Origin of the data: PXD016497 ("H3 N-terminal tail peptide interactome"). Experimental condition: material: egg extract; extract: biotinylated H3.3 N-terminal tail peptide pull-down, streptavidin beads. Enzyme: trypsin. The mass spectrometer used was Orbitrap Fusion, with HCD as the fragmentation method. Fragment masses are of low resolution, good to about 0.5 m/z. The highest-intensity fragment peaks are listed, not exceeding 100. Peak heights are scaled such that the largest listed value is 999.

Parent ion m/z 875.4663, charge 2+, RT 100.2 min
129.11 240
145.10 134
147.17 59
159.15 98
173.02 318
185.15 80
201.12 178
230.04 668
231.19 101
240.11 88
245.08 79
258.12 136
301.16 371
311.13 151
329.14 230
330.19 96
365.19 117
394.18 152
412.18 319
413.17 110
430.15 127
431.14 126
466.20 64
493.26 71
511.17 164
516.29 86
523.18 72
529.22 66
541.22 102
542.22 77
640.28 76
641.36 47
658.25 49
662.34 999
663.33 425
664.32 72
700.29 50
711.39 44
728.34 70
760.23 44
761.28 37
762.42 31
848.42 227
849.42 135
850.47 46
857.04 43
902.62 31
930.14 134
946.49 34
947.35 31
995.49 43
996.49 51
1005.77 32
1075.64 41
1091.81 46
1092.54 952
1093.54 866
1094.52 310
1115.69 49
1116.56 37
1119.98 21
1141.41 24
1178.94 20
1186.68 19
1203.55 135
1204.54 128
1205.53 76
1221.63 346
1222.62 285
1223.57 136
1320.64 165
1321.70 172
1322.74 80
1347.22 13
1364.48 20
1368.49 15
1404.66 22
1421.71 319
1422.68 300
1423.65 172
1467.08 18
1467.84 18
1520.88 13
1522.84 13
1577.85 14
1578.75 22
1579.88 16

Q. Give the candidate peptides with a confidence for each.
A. TAGVTVEPFWPSLFAK
Confidence in the match: confident

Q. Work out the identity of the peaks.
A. 129.11 y1-H2O, 145.10 a2, 147.17 y1, 159.15 W immonium, 173.02 b2, 201.12 y2-NH3, 230.04 b3, 301.16 a4, 311.13 b4-H2O, 329.14 b4, 365.19 y3, 412.18 b5-H2O, 413.17 b5-H2O M+1, 430.15 b5, 511.17 b6-H2O, 529.22 b6, 640.28 b7-H2O, 658.25 b7, 662.34 y6, 663.33 y6 M+1, 711.39 y12++, 848.42 y7, 849.42 y7 M+1, 995.49 y8, 1075.64 y9-NH3, 1092.54 y9, 1203.55 y10-H2O, 1221.63 y10, 1222.62 y10 M+1, 1320.64 y11, 1321.70 y11 M+1, 1404.66 y12-NH3, 1421.71 y12, 1422.68 y12 M+1

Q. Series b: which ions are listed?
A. b2, b3, b4, b5, b6 and b7.

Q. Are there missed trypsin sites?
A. It has none.

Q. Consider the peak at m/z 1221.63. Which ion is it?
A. Identity of m/z 1221.63: y10 - the last 10 residues (EPFWPSLFAK), charge 1+.